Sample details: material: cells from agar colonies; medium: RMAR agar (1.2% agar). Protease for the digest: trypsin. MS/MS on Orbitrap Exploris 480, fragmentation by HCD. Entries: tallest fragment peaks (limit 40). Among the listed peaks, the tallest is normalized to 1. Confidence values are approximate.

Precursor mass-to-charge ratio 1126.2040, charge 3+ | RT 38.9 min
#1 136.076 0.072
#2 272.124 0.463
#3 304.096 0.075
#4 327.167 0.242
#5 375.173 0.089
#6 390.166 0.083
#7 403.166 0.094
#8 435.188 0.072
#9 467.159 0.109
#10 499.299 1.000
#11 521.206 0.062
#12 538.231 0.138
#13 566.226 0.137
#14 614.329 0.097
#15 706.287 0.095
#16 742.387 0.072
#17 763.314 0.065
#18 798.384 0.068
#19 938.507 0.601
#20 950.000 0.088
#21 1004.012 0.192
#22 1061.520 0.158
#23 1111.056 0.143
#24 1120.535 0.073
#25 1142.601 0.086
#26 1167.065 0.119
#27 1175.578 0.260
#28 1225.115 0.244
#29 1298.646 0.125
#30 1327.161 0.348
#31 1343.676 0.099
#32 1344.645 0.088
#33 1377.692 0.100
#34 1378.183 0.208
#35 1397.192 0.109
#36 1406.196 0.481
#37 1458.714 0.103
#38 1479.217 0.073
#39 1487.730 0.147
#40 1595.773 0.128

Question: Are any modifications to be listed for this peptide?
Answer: No.

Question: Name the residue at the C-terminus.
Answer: Arginine (R)

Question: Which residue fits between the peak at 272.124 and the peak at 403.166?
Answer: Spacing 131.042 -> methionine (M), residue mass 131.040.

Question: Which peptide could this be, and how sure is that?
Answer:
* VGDMYGTGFVEVDGQILHDSNGFPVQDPNLR [near certain, 99%]

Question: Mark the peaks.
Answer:
136.076,immonium Y
272.124,b3
304.096,internal-GDM
375.173,a4
403.166,b4
467.159,internal-GDMY
499.299,y4
566.226,b5
614.329,y5
706.287,b7-H2O
742.387,y6
763.314,b8-H2O
798.384,y14++
938.507,y8
1004.012,y18++
1061.520,y19++
1111.056,y20++
1120.535,precursor-NH3+++
1142.601,y10
1167.065,y21-NH3++
1175.578,y21++
1225.115,y22++
1298.646,y23++
1327.161,y24++
1343.676,y12
1377.692,y25++
1378.183,y25++ isotope
1397.192,y26-H2O++
1406.196,y26++
1458.714,y13
1479.217,y27-NH3++
1487.730,y27++
1595.773,y14

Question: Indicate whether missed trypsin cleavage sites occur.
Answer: No missed cleavages.

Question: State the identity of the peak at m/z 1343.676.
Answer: m/z 1343.676, ion y12, the last 12 residues (SNGFPVQDPNLR), charge 1+.

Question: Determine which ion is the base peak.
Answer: The signal at m/z 499.299 is annotated y4: the last 4 residues (PNLR), charge 1+.